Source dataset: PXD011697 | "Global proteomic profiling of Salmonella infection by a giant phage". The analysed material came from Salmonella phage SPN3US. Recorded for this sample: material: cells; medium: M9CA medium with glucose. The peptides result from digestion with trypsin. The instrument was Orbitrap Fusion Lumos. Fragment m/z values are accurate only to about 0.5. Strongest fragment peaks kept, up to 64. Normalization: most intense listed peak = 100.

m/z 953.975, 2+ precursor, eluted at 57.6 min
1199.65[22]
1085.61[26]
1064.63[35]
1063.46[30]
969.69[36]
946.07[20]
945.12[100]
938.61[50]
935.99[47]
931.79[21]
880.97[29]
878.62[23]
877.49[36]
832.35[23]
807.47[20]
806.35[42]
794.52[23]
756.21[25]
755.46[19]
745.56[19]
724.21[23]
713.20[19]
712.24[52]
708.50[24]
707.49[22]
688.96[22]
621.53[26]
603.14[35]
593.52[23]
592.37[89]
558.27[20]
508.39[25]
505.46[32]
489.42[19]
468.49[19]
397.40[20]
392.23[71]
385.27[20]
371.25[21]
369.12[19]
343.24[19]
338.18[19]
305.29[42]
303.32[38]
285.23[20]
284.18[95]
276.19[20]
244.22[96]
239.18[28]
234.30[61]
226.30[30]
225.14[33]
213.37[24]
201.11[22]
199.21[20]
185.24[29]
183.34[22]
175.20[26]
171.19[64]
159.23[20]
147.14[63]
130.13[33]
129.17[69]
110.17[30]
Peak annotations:
m/z 110.17: imm H
m/z 129.17: y1-H2O
m/z 147.14: y1
m/z 171.19: b2
m/z 234.30: y2
m/z 284.18: b3
m/z 305.29: y3
m/z 392.23: y4
m/z 397.40: b4
m/z 505.46: y5
m/z 592.37: y6
m/z 621.53: b6
m/z 707.49: y7
m/z 708.50: b7
m/z 756.21: y15++
m/z 794.52: y8
m/z 938.61: y10
m/z 945.12: prec-H2O++
m/z 969.69: b9
m/z 1085.61: y11
m/z 1199.65: y12
Putative IDs:
- VALLSHSNFGSSN[+0.9840]SLSASK, 98%
Explained intensity: 46% | Neutral mass: 1905.935 Da | Residues the ladder does not order: V1-A2, S5-H6, G10-S11